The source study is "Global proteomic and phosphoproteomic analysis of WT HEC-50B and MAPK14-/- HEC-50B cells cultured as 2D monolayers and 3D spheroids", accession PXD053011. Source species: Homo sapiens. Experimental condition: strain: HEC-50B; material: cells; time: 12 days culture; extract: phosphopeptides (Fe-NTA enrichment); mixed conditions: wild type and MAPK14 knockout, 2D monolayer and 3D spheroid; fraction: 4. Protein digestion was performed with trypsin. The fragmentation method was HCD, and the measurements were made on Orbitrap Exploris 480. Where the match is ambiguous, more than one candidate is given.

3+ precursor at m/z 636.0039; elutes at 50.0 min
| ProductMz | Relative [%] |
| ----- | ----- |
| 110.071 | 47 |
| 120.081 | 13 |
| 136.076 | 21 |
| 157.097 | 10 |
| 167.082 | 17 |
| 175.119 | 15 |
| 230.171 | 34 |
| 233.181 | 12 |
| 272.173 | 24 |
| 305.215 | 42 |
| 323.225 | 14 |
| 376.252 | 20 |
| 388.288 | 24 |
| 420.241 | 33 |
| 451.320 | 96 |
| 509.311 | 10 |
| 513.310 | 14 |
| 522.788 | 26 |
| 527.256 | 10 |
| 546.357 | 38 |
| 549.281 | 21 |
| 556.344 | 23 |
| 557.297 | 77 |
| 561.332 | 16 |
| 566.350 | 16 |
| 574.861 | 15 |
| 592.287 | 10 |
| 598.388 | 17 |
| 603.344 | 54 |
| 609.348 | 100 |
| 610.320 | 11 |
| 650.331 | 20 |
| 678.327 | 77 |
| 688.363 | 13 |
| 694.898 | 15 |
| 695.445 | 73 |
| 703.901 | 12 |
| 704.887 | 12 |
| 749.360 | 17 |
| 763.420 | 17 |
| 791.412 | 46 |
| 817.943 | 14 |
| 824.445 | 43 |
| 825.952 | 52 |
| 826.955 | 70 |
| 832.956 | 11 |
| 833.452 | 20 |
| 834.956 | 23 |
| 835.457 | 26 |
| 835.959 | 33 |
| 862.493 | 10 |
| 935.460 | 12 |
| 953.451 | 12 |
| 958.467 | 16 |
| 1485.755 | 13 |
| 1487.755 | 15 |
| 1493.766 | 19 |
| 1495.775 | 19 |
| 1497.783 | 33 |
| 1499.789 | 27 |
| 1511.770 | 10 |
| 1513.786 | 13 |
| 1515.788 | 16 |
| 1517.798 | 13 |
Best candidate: [TMTpro]-DEEIPRS[Phospho]PFK[TMTpro] (near certain)
Elemental formula: C70[13C]14H135N16[15N]4O27P
Monoisotopic mass: 1904.9894 Da
Bond coverage: 8 of 9
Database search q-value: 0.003
Species: Homo sapiens
Measured neutral mass: 1904.990 Da
Annotation: 451.320 [y1]; 557.297 [b7-98^2]; 678.327 [b3]; 695.445 [y3]; 603.344 [prec-98^3]; 791.412 [b4]; 305.215 [cleaved tag]; 420.241 [b1]; 522.788 [b6^2]; 549.281 [b2]; 650.331 [a3]; 598.388 [y2]; 763.420 [a4]; 694.898 [y9-98^2]; 120.081 [immonium F]; 509.311 [y6-98^2]